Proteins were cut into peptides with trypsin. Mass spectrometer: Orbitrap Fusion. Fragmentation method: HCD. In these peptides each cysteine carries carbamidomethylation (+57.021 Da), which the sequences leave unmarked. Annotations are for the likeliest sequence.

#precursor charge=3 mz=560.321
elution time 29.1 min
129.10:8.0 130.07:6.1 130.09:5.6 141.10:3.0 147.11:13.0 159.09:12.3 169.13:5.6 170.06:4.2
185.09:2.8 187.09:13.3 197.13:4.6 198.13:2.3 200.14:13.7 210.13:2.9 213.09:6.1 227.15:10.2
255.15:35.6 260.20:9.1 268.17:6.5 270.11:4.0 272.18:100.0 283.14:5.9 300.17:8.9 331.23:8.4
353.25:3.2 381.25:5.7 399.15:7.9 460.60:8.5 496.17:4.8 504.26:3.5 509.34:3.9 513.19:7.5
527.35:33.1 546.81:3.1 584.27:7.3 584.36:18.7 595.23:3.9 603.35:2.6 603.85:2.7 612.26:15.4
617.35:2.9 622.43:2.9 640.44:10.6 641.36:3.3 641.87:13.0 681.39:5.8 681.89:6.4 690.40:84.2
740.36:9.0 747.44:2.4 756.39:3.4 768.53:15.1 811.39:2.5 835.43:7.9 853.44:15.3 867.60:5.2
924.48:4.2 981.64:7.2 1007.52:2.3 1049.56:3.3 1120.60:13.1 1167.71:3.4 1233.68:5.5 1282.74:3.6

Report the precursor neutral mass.
1677.941 Da, from (m/z − 1.00728) × 3.

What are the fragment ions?
272.18 is a(2) | 690.40 is y(13)^2 | 527.35 is y(5) | 584.36 is y(11)^2 | 612.26 is int(PDGENV) | 768.53 is y(7) | 147.11 is y(1) | 641.87 is y(12)^2 | 159.09 is immonium W | 640.44 is y(6) | 260.20 is y(2) | 300.17 is b(2) | 460.60 is y(13)^3 | 331.23 is y(3) | 129.10 is y(1)-H2O | 399.15 is int(PDGE) | 513.19 is int(PDGEN) | 981.64 is y(9) | 268.17 is int(PVA) | 681.89 is y(13)-NH3^2 | 213.09 is int(PD) | 681.39 is y(13)-H2O^2 | 381.25 is int(IPVA) | 169.13 is int(PV-CO) | 130.09 is y(1)-NH3 | 867.60 is y(8) | 197.13 is int(PV) | 270.11 is int(PDG) | 1282.74 is y(12) | 1167.71 is y(11) | 185.09 is int(PD-CO)

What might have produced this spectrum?
WIPDGENVKIPVAIK
How sure: very high